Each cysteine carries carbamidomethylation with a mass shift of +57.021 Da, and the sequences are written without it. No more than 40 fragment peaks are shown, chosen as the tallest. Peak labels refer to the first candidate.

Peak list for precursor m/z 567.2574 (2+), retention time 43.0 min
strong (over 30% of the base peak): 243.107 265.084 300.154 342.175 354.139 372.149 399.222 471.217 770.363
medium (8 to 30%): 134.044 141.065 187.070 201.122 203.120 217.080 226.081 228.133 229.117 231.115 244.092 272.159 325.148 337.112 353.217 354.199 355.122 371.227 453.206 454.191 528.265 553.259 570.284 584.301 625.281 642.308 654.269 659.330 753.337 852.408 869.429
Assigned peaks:
134.044 → y1
265.084 → y2
187.070 → b2
300.154 → b3
399.222 → b4
528.265 → b5
642.308 → b6
770.363 → b7
869.429 → b8
625.281 → b6-NH3
753.337 → b7-NH3
852.408 → b8-NH3
272.159 → a3
371.227 → a4
201.122 → internal-DI-CO
203.120 → internal-VM-CO
226.081 → internal-EN-H2O
228.133 → internal-QV
229.117 → internal-DI
231.115 → internal-VM
243.107 → internal-NQ
244.092 → internal-EN
342.175 → internal-NQV
354.139 → internal-ENQ-H2O
372.149 → internal-ENQ
471.217 → internal-VENQ
Likeliest peptide: ADIVENQVMD - 99%
Elemental formula: C46H76N12O19S
Theoretical neutral mass: 1132.5070 Da
Bonds covered: 8 of 9
Observed mass: 1132.500 Da
Peptide ends: one end was not made by the enzyme

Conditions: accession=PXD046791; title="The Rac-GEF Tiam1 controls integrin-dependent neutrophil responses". Organism of origin: Mus musculus. Recorded for this sample: material: neutrophils; treatment: fMLP; bait GST-Rac1-G15A; extract: GST-Rac1-G15A pull-down, high-pH reversed-phase fractions. Cleaved with trypsin. These are HCD spectra acquired on Orbitrap Fusion Lumos.